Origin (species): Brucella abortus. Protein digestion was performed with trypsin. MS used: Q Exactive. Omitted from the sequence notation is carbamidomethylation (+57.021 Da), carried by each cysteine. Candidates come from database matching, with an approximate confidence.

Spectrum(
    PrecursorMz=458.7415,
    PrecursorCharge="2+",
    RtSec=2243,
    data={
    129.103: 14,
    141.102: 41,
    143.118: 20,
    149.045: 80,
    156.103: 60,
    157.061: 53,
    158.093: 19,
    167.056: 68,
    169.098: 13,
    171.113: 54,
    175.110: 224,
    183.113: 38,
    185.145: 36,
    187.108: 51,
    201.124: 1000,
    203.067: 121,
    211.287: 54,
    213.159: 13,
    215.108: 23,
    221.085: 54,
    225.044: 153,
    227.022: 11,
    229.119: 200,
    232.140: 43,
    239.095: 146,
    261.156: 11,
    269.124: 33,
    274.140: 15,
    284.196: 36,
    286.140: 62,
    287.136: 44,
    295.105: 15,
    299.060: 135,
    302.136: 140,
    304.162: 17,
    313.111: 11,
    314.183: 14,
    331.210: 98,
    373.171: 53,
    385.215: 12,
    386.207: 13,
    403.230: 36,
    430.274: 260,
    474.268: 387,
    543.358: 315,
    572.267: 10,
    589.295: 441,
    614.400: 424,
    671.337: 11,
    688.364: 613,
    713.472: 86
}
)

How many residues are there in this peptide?
8 residues in total.

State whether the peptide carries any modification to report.
No modification to report.

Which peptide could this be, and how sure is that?
#1 DIVDAVER - 0.99

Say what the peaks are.
143.118	int. AV-CO
158.093	y1-NH3
171.113	int. AV
201.124	a2
213.159	int. IV
229.119	b2
286.140	int. VDA
287.136	y2-NH3
304.162	y2
386.207	y3-NH3
403.230	y3
474.268	y4
572.267	y5-NH3
589.295	y5
671.337	y6-NH3
688.364	y6
Probable second peptide in the scan: SDVALVVGR, charge 2, m/z 458.27; its peaks: b2 203.067, y2 232.140, b3 302.136, y3 331.210, b4 373.171, y6 614.400, y7 713.472